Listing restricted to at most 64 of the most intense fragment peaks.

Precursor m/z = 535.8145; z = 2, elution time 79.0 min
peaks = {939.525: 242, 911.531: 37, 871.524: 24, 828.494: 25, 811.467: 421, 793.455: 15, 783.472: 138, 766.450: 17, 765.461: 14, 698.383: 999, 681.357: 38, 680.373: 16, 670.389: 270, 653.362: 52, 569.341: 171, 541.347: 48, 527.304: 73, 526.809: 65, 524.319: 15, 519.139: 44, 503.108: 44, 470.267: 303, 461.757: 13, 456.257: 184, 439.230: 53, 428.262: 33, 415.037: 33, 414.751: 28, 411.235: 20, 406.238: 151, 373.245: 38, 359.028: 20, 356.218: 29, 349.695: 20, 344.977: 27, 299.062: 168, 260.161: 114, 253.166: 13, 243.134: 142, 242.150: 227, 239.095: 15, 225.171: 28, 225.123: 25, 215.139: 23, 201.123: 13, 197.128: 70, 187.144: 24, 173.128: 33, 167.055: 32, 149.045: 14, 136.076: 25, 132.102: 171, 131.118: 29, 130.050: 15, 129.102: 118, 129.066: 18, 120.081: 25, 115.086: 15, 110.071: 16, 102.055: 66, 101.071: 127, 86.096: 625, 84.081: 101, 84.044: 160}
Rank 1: RLGELELQL
Reliability: good
Other candidates: DRALLELQL, speculative
Another sequence also explains some of the peaks.
PTMs: none | Formula: C47H83N13O15 | Precursor error: +1.2 ppm | Cleavages seen: 5 of 8 | Protein: Focadhesin (FOCAD, Q5VW36) | Position in protein: 908-916 | Protein's organism: Homo sapiens | Measured neutral mass: 1069.614 Da
Matched peaks for the leading candidate:
- imm(E-H2O), 84.044
- imm(L/I), 86.096
- imm(Q), 101.071
- imm(E), 102.055
- y1+, 132.102
- y2-H2O+, 242.150
- y2-NH3+, 243.134
- b2-NH3+, 253.166
- y2+, 260.161
- b6++, 349.695
- y3-NH3+, 356.218
- y3+, 373.245
- b7++, 406.238
- a4+, 428.262
- b4-NH3+, 439.230
- b4+, 456.257
- b8-NH3++, 461.757
- b8++, 470.267
- p-H2O++, 526.809
- p-NH3++, 527.304
- a5+, 541.347
- b5+, 569.341
- a6+, 670.389
- b6-H2O+, 680.373
- b6-NH3+, 681.357
- b6+, 698.383
- a7+, 783.472
- b7-H2O+, 793.455
- b7+, 811.467
- a8+, 911.531
- b8+, 939.525

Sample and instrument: The biological source of the sample is Homo sapiens. Recorded for this sample: run type: fraction series; strain: SK-N-MC expressing HLA-A*02:01; material: cells; health: Ewing sarcoma; treatment: interferon gamma; dose: 100 IU/mL; time: 24 h; extract: HLA class I peptides (bb7.2 immunoprecipitation); fraction: 8. The spectra come from peptides that were not subjected to protease digestion. Acquired on Orbitrap Fusion with HCD.